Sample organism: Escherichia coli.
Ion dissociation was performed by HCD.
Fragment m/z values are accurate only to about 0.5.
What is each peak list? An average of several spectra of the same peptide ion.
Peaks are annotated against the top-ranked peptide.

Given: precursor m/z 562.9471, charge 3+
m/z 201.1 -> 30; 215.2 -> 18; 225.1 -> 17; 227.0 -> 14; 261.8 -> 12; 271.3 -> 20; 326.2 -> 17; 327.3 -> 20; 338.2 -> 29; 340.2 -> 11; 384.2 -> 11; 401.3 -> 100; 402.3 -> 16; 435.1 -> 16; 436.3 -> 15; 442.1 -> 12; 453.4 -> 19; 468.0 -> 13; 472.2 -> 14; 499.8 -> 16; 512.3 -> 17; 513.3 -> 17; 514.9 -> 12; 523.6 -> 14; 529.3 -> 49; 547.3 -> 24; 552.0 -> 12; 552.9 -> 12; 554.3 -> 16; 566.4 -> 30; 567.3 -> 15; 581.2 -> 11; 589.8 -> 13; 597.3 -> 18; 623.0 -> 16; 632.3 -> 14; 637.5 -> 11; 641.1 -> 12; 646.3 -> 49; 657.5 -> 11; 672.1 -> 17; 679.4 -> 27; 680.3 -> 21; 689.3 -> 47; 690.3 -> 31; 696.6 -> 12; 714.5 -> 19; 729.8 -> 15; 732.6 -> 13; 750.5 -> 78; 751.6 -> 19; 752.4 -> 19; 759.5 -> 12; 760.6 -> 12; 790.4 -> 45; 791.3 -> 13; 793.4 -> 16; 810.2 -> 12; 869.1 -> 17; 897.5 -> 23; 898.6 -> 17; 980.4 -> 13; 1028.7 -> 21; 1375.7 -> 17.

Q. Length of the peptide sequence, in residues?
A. It has 14 residues.

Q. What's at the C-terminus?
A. Arginine [R].

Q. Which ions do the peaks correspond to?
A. 401.3 [y3]; 750.5 [b7]; 529.3 [y4]; 689.3 [y5]; 790.4 [y6]; 566.4 [b5]; 201.1 [a2 or y3^2]; 679.4 [b6]; 897.5 [b8]; 751.6 [b7+i]; 898.6 [b8+i]; 402.3 [y3+i]; 499.8 [b9^2]; 729.8 [y12^2]; 567.3 [b5+i]; 791.3 [y6+i]; 340.2 [b6^2]; 384.2 [y3-NH3]

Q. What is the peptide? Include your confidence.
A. DISHLLAFTC(cam)QPER
How sure: very high, 99%

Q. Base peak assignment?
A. Assignment for m/z 401.3: y3, i.e. the last 3 residues (PER), charge 1+.

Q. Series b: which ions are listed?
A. b5, b6, b7, b8 and b9.